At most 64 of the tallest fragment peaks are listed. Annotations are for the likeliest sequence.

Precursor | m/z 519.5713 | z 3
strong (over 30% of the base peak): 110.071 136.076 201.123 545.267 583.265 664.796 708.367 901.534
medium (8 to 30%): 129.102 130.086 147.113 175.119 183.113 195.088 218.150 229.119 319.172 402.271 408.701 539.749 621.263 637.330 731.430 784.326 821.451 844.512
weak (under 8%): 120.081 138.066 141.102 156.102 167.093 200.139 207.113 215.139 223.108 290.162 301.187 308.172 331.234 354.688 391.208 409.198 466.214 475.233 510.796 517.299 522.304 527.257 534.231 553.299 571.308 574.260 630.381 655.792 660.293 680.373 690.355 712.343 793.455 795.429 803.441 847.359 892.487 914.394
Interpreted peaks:
a2: 201.123
y11 2+: 664.796
y10 2+: 583.265
y5: 545.267
imm(Y): 136.076
y9 2+: 539.749
y7 2+: 408.701
y3: 319.172
b2: 229.119
y1: 175.119
imm(F): 120.081
y11-H2O 2+: 655.792
y8 2+: 466.214
y8-NH3: 914.394
y10-H2O 2+: 574.260
y6: 660.293
y5-H2O: 527.257
internal-FDRD: 534.231
Top candidate: DLYSFDRDPEGSR
Reliability: 99%
PTMs: none
Calculated mass: 1555.6903 Da
Precursor error: +1.1 ppm
Explained intensity: 48%
Source protein: Proline--tRNA ligase (proS, A0A857DHM5)
Taxon: Dehalobacter restrictus
Neutral mass: 1555.692 Da
Order taken from the database: D1-L2, P9-E10, G11-S12
Probable second peptide in the scan: HGLTIDALAK (2+), giving y1 147.113, b2 195.088, y2 218.150, b3 308.172, y3 331.234, y4 402.271, y5 517.299, b5 522.304, y6 630.381, b6 637.330, b7 708.367, y7 731.430, b8 821.451, y8 844.512, b9 892.487, y9 901.534

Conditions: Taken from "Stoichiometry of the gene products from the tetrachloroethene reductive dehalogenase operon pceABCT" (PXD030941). Sample origin: Dehalobacter restrictus. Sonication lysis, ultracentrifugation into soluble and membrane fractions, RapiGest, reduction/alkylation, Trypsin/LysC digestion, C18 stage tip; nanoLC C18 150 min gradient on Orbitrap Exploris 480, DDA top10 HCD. Protein digestion was performed with trypsin. Mass spectrometer Orbitrap Exploris 480, fragmentation HCD.